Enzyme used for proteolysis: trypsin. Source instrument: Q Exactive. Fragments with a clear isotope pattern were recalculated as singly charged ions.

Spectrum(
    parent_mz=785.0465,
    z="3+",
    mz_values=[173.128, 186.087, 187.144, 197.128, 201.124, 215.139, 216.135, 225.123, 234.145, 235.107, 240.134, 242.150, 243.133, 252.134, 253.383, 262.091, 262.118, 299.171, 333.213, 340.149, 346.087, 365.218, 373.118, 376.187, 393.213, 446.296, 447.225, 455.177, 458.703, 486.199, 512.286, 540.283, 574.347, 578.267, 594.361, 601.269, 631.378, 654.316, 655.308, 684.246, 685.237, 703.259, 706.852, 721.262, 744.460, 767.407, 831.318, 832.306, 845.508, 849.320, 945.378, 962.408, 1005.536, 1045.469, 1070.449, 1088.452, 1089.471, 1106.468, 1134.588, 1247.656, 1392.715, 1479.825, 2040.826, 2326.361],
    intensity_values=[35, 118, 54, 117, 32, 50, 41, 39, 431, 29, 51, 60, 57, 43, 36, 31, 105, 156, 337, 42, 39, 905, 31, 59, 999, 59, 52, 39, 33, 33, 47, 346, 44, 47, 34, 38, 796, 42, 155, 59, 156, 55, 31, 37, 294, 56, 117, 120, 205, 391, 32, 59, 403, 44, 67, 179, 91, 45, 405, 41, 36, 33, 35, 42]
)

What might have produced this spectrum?
* QLDDDDFLGSIEC[+57.0215]TLGQIVSK (99%)

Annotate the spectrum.
y6 631.378
y2 234.145
y10 1134.588
y9 1005.536
b7 849.320
y3 333.213
y7 744.460
y8 845.508
b10-H2O 1088.452
internal-LGQ 299.171
b6-NH3 685.237
b7-NH3 832.306
internal-GQ 186.087
b7-H2O 831.318
b2 242.150
y4 446.296
b6-H2O 684.246
internal-DFL 376.187
b8 962.408
internal-IE 243.133
y4-NH3(2+) 215.139
b10 1106.468
b3-NH3 340.149
y11 1247.656
y2-H2O 216.135
b4-NH3 455.177
b2-NH3 225.123
internal-DDD 346.087
internal-SI-CO 173.128
internal-SI 201.124
b8-NH3 945.378

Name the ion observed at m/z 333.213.
The peak at m/z 333.213 is the ion y3, which here means the last 3 residues (VSK), charge 1+.